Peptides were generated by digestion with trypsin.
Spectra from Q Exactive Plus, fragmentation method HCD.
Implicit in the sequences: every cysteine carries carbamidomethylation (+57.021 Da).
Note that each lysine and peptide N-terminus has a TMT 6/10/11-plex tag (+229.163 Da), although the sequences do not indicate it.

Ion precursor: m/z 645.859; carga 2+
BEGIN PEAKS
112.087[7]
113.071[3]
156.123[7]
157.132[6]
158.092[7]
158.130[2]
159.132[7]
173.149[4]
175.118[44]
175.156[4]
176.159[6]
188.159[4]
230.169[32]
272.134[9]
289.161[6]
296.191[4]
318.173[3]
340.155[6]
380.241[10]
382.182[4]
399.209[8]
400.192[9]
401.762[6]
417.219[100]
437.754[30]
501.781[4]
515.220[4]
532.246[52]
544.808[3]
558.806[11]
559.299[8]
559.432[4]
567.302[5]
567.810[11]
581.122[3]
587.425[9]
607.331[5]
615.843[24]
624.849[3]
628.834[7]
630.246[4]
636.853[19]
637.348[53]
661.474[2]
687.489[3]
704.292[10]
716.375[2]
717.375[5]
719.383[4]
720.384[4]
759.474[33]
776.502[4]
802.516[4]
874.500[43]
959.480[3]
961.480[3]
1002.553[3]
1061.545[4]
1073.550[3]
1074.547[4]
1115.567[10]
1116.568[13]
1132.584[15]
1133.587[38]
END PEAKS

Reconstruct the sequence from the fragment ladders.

The neutral mass is 1289.703 Da for the 2+ precursor at m/z 645.859.

y-ion series, C-terminus onward, starting at 19.018 (water plus a proton):
y1 175.118: +156.100 = R
y2 289.161: +114.043 = N
y3 417.219: +128.058 = Q
y4 532.246: +115.027 = D
y6 704.292: +172.046 = tentatively D + G, order unknown
Step from the last y ion to MH+: 586.42 = K(+229.16) with the terminal +229.16

b series, read from the N-terminus, starting from a proton (1.007):
b1 587.425: +586.418 = K(+229.16) with the terminal +229.16
b3 759.474: +172.049 = tentatively D + G, order unknown
b4 874.500: +115.026 = D
b5 1002.553: +128.053 = Q
The whole peptide (MH+ - H2O) lies 270.15 above the last b ion, matching tentatively N + R, order unknown

Result: K{172.049}DQNR, incomplete where a mass is shown.

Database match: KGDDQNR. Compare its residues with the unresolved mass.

Gap 172.049 -> GD (172.048)
Calculated mass 1289.709 Da; observed 1289.703 Da.

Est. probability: 0.95
Ions assigned:
mz,ion
112.09,R-NH3 immonium
158.09,y(1)-NH3
175.12,y(1)
230.17,tag ion
272.13,y(2)-NH3
289.16,y(2)
399.21,y(3)-H2O
400.19,y(3)-NH3
417.22,y(3)
437.75,b(4)^2
501.78,b(5)^2
515.22,y(4)-NH3
532.25,y(4)
558.81,b(6)^2
559.43,a(1)
587.43,b(1)
630.25,y(5)-NH3
636.85,precursor-H2O^2
637.35,precursor-NH3^2
704.29,y(6)
759.47,b(3)
874.50,b(4)
1002.55,b(5)